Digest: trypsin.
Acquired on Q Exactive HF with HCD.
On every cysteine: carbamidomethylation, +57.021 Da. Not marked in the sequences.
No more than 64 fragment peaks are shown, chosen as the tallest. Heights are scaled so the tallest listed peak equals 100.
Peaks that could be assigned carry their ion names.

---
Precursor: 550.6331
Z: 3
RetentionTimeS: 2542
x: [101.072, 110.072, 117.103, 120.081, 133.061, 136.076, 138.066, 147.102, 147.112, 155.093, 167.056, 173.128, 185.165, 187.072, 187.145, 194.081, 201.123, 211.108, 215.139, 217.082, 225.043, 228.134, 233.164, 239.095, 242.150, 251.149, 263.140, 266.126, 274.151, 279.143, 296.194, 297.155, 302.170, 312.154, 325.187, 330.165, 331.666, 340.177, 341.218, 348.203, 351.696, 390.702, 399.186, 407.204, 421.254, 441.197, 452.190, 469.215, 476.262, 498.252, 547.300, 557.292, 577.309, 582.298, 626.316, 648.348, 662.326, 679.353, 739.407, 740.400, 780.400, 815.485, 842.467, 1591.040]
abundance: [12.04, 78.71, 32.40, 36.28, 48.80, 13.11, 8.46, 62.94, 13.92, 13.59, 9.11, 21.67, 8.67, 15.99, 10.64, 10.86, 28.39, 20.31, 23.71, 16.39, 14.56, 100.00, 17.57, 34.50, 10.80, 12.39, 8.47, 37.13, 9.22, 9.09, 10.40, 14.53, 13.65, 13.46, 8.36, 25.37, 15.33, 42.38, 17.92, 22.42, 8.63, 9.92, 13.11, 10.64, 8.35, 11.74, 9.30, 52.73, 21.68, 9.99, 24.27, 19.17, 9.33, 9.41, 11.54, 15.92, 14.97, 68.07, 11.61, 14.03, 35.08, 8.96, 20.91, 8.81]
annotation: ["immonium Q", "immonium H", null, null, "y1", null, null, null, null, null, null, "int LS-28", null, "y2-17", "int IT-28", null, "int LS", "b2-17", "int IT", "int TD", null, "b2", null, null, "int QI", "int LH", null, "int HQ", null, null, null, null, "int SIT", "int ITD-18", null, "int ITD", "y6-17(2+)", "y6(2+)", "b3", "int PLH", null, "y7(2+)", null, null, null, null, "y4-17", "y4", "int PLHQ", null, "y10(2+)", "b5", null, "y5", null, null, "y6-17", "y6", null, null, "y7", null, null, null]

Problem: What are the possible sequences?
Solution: VQITDLSITPLHQAN 99%